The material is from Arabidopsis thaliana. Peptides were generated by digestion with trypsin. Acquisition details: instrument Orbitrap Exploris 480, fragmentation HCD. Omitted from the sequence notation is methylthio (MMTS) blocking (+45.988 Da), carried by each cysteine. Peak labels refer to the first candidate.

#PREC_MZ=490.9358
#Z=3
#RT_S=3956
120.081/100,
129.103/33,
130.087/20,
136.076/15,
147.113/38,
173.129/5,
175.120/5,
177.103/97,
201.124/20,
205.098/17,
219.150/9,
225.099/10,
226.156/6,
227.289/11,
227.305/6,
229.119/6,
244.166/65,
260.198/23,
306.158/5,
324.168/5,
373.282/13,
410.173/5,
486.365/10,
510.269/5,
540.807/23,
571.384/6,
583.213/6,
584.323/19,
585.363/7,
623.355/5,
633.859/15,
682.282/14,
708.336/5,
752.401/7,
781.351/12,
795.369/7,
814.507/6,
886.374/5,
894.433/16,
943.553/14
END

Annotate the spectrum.
m/z 120.08: immonium F
m/z 129.10: y1-H2O
m/z 130.09: y1-NH3
m/z 147.11: y1
m/z 177.10: a2
m/z 205.10: b2
m/z 225.10: internal SH
m/z 260.20: y2
m/z 306.16: internal VSH-H2O
m/z 324.17: internal VSH
m/z 373.28: y3
m/z 486.37: y4
m/z 540.81: y9++
m/z 584.32: y10++
m/z 633.86: y11++
m/z 814.51: y7
m/z 886.37: b8
m/z 943.55: y8

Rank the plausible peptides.
GFVSHENDVILLK - 99%

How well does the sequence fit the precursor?
We calculate m/z 490.9366, so the error is -1.5 ppm.

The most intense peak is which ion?
Ion: immonium F. m/z: 120.081. Corresponds to the immonium ion of phenylalanine.

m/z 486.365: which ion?
You are looking at y4 at m/z 486.365, which corresponds to the last 4 residues (ILLK), charge 1+.

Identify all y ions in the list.
y1, y2, y3, y4, y7, y8, y9, y10 and y11.